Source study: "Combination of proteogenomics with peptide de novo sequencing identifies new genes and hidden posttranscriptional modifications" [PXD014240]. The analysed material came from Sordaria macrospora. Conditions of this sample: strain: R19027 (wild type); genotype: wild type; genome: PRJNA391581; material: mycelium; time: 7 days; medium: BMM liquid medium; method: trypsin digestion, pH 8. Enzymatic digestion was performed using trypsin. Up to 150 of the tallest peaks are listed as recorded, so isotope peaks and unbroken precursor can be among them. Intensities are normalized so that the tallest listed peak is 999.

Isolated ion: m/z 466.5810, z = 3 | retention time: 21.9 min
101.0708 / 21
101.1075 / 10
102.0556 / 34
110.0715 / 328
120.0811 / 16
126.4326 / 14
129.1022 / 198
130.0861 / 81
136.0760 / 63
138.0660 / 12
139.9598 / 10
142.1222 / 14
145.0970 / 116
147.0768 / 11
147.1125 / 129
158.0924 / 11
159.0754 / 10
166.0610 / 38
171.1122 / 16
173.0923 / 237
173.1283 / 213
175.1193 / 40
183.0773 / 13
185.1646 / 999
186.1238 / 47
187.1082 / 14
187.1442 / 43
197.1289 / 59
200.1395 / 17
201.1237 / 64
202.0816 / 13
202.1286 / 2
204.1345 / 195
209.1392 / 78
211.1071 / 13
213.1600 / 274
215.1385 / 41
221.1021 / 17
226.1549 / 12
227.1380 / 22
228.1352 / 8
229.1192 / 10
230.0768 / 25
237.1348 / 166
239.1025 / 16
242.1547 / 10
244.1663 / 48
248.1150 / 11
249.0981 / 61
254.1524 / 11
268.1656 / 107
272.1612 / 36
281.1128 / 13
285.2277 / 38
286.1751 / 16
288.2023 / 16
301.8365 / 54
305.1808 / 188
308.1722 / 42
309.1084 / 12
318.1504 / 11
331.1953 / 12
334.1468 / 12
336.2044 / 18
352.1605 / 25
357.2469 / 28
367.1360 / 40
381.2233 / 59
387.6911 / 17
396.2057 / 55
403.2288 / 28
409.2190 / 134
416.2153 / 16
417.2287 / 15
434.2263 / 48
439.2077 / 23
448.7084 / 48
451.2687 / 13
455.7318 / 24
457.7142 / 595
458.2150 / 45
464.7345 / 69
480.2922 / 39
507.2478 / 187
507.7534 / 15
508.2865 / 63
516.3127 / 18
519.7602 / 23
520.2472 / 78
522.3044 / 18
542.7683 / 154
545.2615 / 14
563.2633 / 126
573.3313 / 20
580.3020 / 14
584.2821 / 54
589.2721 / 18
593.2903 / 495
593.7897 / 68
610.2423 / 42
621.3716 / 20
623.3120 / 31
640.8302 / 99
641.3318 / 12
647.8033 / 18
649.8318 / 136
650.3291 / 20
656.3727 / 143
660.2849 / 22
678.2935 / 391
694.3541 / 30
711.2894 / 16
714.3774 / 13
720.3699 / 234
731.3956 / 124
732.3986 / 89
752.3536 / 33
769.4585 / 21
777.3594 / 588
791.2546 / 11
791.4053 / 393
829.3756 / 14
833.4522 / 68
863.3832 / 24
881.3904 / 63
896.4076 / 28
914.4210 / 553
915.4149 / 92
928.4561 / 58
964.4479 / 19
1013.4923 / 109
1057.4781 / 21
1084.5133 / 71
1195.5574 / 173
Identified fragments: 147.1125: y1+, 204.1345: y2+, 305.1808: y3+, 434.2263: y4+, 563.2633: y5+, 678.2935: y6+, 777.3594: y7+, 914.4210: y8+, 457.7142: y8++, 1013.4923: y9+, 507.2478: y9++, 1084.5133: y10+, 542.7683: y10++, 593.2903: y11++, 649.8318: y12++, 213.1600: b2+, 621.3716: b6+, 129.1022: y1-H2O+, 130.0861: y1-NH3+, 186.1238: y2-H2O+, 187.1082: y2-NH3+, 416.2153: y4-H2O+, 545.2615: y5-H2O+, 660.2849: y6-H2O+, 896.4076: y8-H2O+, 448.7084: y8-H2O++, 584.2821: y11-H2O++, 640.8302: y12-H2O++, 185.1646: a2+, 145.0970: TA-CO internal, 159.0754: TG internal, 171.1122: AV internal, 173.0923: TA internal, 187.1442: LT-CO internal, 197.1289: LT-H2O internal, 209.1392: VH-CO internal, 215.1385: LT internal, 237.1348: VH internal, 268.1656: LTA-H2O internal, 272.1612: TAV internal, 286.1751: LTA internal, 308.1722: AVH internal, 336.2044: VHV internal, 352.1605: HVD internal, 409.2190: TAVH internal, 101.1075: imm K, 102.0556: imm E, 110.0715: imm H, 458.2150: y8++ isotope, 507.7534: y9++ isotope, 593.7897: y11++ isotope, 641.3318: y12-H2O++ isotope, 650.3291: y12++ isotope
Hits:
1. VLTAVHVDEETGK 99%
PTMs: none
Chemical formula: C60H100N16O22
Calculated mass: 1396.7198 Da
Error: +1.0 ppm
Share of listed intensity explained: 69%
Backbone bonds with an ion: 12 of 12
Taxon: Sordaria macrospora
Order not fixed by the main ion series: none